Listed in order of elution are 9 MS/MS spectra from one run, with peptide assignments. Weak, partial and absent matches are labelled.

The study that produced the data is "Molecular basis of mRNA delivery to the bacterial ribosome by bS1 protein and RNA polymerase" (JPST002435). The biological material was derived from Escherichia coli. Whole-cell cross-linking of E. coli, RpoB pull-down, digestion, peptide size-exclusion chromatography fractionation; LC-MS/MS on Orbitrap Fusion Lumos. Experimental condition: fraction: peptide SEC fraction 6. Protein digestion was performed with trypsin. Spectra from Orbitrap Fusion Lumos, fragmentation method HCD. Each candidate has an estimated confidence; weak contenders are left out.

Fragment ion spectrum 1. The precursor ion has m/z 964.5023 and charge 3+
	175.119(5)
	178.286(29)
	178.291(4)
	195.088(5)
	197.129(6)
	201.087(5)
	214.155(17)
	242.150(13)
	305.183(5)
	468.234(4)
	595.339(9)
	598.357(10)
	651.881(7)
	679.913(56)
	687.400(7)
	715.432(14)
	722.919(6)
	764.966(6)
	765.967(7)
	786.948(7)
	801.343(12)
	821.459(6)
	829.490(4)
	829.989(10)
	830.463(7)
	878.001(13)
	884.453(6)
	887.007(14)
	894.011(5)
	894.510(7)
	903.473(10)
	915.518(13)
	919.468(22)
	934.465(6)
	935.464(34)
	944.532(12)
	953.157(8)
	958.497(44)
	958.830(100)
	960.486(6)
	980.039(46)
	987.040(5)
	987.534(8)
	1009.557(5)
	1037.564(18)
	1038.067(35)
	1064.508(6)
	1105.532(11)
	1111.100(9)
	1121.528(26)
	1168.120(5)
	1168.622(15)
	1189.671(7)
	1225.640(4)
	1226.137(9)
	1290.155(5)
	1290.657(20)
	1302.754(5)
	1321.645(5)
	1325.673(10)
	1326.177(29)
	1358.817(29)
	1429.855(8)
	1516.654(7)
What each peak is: none made
Putative peptide: no peptide assigned

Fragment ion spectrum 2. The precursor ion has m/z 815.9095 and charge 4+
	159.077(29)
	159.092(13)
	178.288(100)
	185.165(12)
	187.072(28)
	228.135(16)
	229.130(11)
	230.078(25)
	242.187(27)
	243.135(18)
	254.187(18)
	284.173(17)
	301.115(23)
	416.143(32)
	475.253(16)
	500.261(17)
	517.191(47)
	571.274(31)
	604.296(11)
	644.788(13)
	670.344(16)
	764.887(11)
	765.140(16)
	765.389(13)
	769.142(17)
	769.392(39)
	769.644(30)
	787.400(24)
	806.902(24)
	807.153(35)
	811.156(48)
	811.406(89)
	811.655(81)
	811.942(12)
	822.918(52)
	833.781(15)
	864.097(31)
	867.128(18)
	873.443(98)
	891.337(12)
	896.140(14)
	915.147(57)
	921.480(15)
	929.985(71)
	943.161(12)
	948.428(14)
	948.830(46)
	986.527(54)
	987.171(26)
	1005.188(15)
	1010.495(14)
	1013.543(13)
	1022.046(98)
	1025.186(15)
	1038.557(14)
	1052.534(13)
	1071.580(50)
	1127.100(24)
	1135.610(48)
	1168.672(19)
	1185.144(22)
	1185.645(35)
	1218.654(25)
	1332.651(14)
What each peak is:
ion	m/z
a2	159.077
b2	187.072
y2	284.173
b3	301.115
b4	416.143
b5	517.191
y28++++	769.392
y28++++ isotope	769.644
prec-H2O++++	811.406
prec-NH3++++	811.655
y22+++	833.781
b9	891.337
y16-H2O++	921.480
y18-H2O++	1013.543
y20-H2O++	1127.100
y21++	1185.645
Putative peptide: DANDTGSTEVQVALLTAQINHLQGH(ox)FAEHK
Estimated confidence: 0.15
Other candidates: DANDTGSTEVQVALLTAQINH(ox)LQGHFAEHK 0.15; another sequence or form 0.70

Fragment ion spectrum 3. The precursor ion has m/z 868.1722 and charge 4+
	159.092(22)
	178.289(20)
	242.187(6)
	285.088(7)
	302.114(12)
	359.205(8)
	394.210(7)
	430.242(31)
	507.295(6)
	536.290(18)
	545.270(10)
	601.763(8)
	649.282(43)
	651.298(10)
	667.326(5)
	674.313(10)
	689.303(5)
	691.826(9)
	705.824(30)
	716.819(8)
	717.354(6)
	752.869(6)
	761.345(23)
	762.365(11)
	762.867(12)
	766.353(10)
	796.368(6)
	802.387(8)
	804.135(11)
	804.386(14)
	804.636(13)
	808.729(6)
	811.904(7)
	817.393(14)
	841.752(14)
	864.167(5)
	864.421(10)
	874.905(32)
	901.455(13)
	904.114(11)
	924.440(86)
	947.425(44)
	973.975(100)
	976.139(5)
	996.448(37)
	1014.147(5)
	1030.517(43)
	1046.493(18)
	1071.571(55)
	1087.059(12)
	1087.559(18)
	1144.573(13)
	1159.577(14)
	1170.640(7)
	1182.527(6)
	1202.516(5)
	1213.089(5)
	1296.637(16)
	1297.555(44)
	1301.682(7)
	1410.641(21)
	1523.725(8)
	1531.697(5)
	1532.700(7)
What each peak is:
ion	m/z
imm. W	159.092
WD internal	302.114
y3	359.205
b3	394.210
y4	430.242
b4	507.295
y5	545.270
b10++	649.282
b5	667.326
y6	674.313
b11++	705.824
y12++	717.354
y13++	752.869
y7	761.345
b12++	762.365
b12++ isotope	762.867
b6	796.368
y27++++	804.135
y27++++ isotope	804.386
y27++++ 2nd isotope	804.636
b20+++	808.729
b13++	811.904
y14++	817.393
b21+++	841.752
y15++	874.905
y16++	924.440
y8	947.425
y17++	973.975
b8	996.448
b25+++	1014.147
y18++	1030.517
y9	1046.493
y19++	1087.059
y19++ isotope	1087.559
y20++	1144.573
y10	1159.577
b9	1182.527
y11	1296.637
b10	1297.555
b11	1410.641
b12	1523.725
Putative peptide: LE(me)HLC(cam)EAEWDLLVVDEAHHLVWSEDAPSR
Estimated confidence: 0.85
Other candidates: another sequence or form 0.15

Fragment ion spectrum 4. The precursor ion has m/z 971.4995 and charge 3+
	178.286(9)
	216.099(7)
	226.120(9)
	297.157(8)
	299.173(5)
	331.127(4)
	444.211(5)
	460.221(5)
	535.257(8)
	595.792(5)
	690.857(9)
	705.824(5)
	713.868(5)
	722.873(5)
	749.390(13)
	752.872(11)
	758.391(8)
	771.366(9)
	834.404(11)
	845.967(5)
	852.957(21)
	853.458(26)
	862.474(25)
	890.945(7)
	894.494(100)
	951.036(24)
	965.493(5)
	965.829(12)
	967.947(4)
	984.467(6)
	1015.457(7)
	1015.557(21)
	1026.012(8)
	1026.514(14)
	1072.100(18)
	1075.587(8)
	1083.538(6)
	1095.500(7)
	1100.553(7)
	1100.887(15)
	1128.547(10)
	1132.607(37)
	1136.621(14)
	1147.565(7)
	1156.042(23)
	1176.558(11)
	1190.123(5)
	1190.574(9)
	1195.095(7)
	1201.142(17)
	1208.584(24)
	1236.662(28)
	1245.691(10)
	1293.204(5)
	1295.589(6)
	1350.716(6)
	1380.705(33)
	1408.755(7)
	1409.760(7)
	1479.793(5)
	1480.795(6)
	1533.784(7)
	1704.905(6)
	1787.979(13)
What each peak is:
ion	m/z
PQA internal	297.157
PQAY internal	460.221
y4	535.257
b10-H2O++	595.792
y6	749.390
b13++	752.872
b14++	834.404
y15++	852.957
y15++ isotope	853.458
y7	862.474
b15++	890.945
prec-H2O+++	965.493
prec-NH3+++	965.829
b18++	1026.012
b18++ isotope	1026.514
y9	1075.587
b9	1095.500
y10	1132.607
b10-H2O	1190.574
b10	1208.584
y11	1245.691
y12	1408.755
y12 isotope	1409.760
y13	1479.793
y13 isotope	1480.795
y15	1704.905
Putative peptide: E(me)PIAEC(cam)HMLLPQAYLGNVITLC(cam)VEK
Estimated confidence: 0.20
Other candidates: EPIAE(me)C(cam)HMLLPQAYLGNVITLC(cam)VEK 0.20; another sequence or form 0.60

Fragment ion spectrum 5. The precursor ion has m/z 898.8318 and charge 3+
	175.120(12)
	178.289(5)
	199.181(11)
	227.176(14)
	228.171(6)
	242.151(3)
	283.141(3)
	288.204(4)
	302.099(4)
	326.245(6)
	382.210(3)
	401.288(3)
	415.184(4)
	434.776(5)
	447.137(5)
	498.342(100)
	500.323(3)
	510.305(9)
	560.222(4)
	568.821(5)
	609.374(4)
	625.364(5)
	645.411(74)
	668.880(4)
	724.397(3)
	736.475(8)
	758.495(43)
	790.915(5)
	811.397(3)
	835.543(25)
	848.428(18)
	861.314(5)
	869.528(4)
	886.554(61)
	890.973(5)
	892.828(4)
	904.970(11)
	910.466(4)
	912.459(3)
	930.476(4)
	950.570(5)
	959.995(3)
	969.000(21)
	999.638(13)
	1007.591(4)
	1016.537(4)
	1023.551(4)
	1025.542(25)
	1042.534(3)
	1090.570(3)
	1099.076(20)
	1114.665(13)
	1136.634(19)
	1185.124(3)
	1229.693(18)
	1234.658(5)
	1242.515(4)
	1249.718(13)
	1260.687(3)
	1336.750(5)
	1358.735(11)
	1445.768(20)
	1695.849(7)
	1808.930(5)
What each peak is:
ion	m/z
y1	175.120
a2	199.181
b2	227.176
VK internal	228.171
IQ internal	242.151
PNA internal	283.141
y2	288.204
N(deam)GE internal	302.099
b3	326.245
PNAV internal	382.210
y3	401.288
N(deam)GEL internal	415.184
SEDD internal	447.137
y4	498.342
y8++	500.323
b11++	568.821
b12++	625.364
y5	645.411
b13++	668.880
b14-H2O++	724.397
b7	736.475
y6	758.495
b15++	790.915
b8	835.543
b16++	848.428
y7-NH3	869.528
y7	886.554
prec-H2O+++	892.828
b17++	904.970
y16++	930.476
b9	950.570
b18-H2O++	959.995
b18++	969.000
y8	999.638
b10	1007.591
b19-H2O++	1016.537
b19++	1025.542
b20-NH3++	1090.570
b20++	1099.076
y9	1114.665
b11	1136.634
y21++	1185.124
y10	1229.693
y22++	1234.658
b12	1249.718
b23++	1260.687
b13	1336.750
y11	1358.735
y12	1445.768
b16	1695.849
b17	1808.930
Putative peptide: LIVKPNAVN(deam)GELSEDDIQLFPLLR
Estimated confidence: 0.99

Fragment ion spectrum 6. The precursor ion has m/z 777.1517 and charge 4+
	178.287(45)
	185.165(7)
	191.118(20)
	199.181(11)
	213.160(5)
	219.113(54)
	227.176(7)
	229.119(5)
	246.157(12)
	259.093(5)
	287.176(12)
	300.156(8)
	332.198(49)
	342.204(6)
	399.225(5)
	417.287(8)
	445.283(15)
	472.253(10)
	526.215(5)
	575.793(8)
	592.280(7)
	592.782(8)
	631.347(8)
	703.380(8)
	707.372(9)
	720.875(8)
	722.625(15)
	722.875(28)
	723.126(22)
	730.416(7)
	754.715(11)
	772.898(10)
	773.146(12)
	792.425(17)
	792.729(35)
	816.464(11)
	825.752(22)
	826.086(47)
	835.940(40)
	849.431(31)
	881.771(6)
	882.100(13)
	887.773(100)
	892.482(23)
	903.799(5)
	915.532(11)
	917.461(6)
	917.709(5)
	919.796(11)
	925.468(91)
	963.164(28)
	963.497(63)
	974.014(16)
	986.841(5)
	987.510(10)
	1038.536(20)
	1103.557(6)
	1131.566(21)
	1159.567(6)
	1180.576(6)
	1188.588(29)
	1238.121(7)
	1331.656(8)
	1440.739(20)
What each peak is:
ion	m/z
a2	191.118
II-CO internal	199.181
b2	219.113
II internal	227.176
ID internal	229.119
EE internal	259.093
IDA internal	300.156
b3	332.198
IID internal	342.204
IDAV internal	399.225
a4	417.287
b4	445.283
b6	631.347
y12++	707.372
y26++++	722.625
y26++++ isotope	722.875
y26++++ 2nd isotope	723.126
b7	730.416
y20+++	754.715
prec-NH3++++	772.898
prec-NH3++++ isotope	773.146
y14++	792.425
y21+++	792.729
y22+++	825.752
y22+++ isotope	826.086
y15++	835.940
y23+++	849.431
y24+++	887.773
y16++	892.482
y25+++	925.468
y26+++	963.164
y26+++ isotope	963.497
y17++	974.014
y27+++	986.841
y18++	1038.536
y20++	1131.566
b11	1159.567
y21++	1188.588
y22++	1238.121
Putative peptide: FAIIDAVNGEEYLSGLAECFHLPEARIK
Estimated confidence: 0.99

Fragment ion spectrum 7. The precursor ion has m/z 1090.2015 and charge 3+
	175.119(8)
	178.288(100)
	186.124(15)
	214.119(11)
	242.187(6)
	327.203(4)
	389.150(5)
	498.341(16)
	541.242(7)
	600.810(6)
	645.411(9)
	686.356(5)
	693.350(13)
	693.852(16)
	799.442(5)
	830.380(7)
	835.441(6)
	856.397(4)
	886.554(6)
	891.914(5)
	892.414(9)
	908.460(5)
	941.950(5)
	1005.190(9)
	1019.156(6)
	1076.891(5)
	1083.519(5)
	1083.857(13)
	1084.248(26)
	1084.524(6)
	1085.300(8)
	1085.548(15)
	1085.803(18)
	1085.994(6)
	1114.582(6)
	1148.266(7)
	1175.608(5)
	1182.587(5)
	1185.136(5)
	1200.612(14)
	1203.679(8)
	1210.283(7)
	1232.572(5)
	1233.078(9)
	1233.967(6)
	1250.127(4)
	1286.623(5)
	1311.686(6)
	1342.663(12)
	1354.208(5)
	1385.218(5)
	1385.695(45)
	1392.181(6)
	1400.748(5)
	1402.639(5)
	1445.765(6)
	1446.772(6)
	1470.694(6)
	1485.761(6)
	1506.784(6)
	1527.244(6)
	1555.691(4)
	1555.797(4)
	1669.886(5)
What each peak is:
ion	m/z
a2	186.124
b2	214.119
b3	327.203
IC(cam)D internal	389.150
y13++	693.350
y13++ isotope	693.852
b7	830.380
b15++	856.397
b16++	891.914
b16++ isotope	892.414
prec-H2O+++	1083.519
prec-NH3+++	1083.857
y20++	1084.524
b11-CH4SO	1182.587
y13	1385.695
y27++	1470.694
y28++	1527.244
y15	1555.797
Putative peptide: NVIC(cam)DIDGVLM(ox)HDNVAVPGAAEFLHGIMDK as its M+2 isotope
Estimated confidence: 0.55
Other candidates: another sequence or form 0.45

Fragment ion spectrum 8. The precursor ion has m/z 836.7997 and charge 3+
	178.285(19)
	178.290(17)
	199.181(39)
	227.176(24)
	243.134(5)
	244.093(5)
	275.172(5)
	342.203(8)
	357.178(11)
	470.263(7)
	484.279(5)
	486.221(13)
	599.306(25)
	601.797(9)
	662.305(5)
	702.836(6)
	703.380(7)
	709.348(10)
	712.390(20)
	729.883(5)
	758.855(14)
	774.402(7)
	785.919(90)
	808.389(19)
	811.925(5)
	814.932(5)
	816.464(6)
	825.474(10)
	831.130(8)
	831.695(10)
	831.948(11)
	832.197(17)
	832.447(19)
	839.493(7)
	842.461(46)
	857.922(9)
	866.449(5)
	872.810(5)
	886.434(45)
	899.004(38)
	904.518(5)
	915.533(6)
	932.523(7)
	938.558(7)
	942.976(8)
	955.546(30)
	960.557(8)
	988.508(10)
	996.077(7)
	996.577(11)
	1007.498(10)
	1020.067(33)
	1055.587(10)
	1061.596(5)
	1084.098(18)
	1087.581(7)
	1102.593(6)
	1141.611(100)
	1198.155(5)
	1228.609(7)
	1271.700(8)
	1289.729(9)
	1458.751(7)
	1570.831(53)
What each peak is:
ion	m/z
a2	199.181
b2	227.176
EL internal	243.134
DGA internal	244.093
b3	342.203
IDGA internal	357.178
b5	470.263
b6	599.306
b7	712.390
y14++	785.919
b8	825.474
prec-NH3+++	831.130
y15++	842.461
y16++	899.004
b9	938.558
y17++	955.546
y8	988.508
y18++	1020.067
y19++	1055.587
y20++	1084.098
y21++	1141.611
y22++	1198.155
y11	1271.700
y14	1570.831
Putative peptide: IIDGAELLIPMAGLINKE(me)DELAR
Estimated confidence: 0.35
Other candidates: IIDGAELLIPMAGLINKEDE(me)LAR 0.35; IIDGAELLIPMAGLINKED(me)ELAR 0.15; IIDGAELLIPMAGLINK(me)EDELAR 0.05; another sequence or form 0.10

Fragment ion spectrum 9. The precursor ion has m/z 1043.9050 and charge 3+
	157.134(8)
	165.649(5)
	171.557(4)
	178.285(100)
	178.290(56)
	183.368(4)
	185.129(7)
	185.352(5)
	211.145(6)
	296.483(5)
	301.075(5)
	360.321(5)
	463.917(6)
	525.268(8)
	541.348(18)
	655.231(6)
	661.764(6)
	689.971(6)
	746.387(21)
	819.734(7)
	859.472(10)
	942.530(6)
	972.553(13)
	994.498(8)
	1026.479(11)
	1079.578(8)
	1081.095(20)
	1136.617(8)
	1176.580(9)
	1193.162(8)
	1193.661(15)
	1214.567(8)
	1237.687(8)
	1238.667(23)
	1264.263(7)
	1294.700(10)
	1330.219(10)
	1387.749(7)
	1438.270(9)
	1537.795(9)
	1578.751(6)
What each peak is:
ion	m/z
a2	157.134
b2	185.129
b6-NH3	525.268
y6	746.387
y7	859.472
y8	972.553
b22++	1079.578
y24++	1294.700
b26++	1330.219
Putative peptide: IAATNAISDIFAMGGKPIMAIAILGW(diox)PINK
Estimated confidence: 0.25
Other candidates: another sequence or form 0.75